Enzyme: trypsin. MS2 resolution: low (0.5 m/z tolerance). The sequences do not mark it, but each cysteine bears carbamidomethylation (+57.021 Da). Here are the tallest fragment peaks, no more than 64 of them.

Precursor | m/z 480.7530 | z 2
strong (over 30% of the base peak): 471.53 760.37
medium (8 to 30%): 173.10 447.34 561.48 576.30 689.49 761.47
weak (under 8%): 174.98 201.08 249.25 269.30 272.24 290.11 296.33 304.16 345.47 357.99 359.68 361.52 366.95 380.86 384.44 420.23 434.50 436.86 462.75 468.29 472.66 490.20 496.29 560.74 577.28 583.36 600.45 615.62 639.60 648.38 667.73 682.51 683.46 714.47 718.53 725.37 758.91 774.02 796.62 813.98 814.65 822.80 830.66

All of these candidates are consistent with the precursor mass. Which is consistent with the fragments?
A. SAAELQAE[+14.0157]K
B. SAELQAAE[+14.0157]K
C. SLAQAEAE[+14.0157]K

Chosen: C (SLAQAEAE[+14.0157]K).

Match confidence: 90%
Peak assignments: {"290.11": "y2+", "361.52": "y3+", "561.48": "y5+", "689.49": "y6+", "345.47": "y6++", "760.37": "y7+", "380.86": "y7++", "600.45": "b6+", "814.65": "b8+", "583.36": "b6-NH3+", "173.10": "a2+", "761.47": "y7+ isotope"}